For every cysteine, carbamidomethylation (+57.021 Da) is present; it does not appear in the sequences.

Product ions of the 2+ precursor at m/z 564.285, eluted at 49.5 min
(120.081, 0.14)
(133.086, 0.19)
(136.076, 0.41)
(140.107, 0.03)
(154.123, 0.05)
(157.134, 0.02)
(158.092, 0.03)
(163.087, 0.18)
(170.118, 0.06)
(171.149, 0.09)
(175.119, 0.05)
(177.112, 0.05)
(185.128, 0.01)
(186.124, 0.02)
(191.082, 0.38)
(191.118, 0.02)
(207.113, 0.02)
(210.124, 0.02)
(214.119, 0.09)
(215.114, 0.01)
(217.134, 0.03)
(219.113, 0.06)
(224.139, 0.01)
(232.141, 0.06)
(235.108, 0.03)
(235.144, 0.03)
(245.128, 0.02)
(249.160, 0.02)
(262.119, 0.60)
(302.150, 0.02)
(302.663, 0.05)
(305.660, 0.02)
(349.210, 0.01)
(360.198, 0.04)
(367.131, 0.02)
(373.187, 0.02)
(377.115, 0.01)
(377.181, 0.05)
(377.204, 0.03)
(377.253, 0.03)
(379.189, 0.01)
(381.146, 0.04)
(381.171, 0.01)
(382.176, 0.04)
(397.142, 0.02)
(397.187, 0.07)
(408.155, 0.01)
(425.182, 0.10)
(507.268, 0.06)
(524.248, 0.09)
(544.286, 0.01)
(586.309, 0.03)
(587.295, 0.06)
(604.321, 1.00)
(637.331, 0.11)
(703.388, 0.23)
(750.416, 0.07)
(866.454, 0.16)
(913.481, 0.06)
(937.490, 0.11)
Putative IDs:
#1 [Carbamyl]-FAYVPFGAGR (fairly high)
Mods: carbamylation on the N-terminus
Formula: C54H74N14O13
Calculated monoisotopic mass: 1126.5560 Da
Matched intensity: 74%
Bonds covered: 8 of 9
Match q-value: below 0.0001
Source protein: Lanosterol 14-alpha demethylase (Cyp51a1, Q8K0C4)
Measured neutral mass: 1126.555 Da
Annotation:
| m/z | ion |
|---|---|
| 604.321 | y6+ |
| 262.119 | b2+ |
| 136.076 | imm. Y |
| 191.082 | b1+ |
| 703.388 | y7+ |
| 163.087 | a1+ |
| 866.454 | y8+ |
| 120.081 | imm. F |
| 937.490 | y9+ |
| 425.182 | b3+ |
| 524.248 | b4+ |
| 397.187 | a3+ |
| 587.295 | y6-NH3+ |
| 507.268 | y5+ |
| 232.141 | y2+ |
| 302.663 | y6++ |
| 175.119 | y1+ |
| 360.198 | y4+ |
| 158.092 | y1-NH3+ |
| 217.134 | internal PF-CO |
| 235.108 | internal AY |
| 207.113 | internal AY-CO |
| 302.150 | internal PFG |
| 373.187 | internal PFGA |
| 245.128 | internal PF |
| 215.114 | y2-NH3+ |

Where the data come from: The sample is from Mus musculus. The proteins were cleaved with trypsin. Fragmentation | HCD.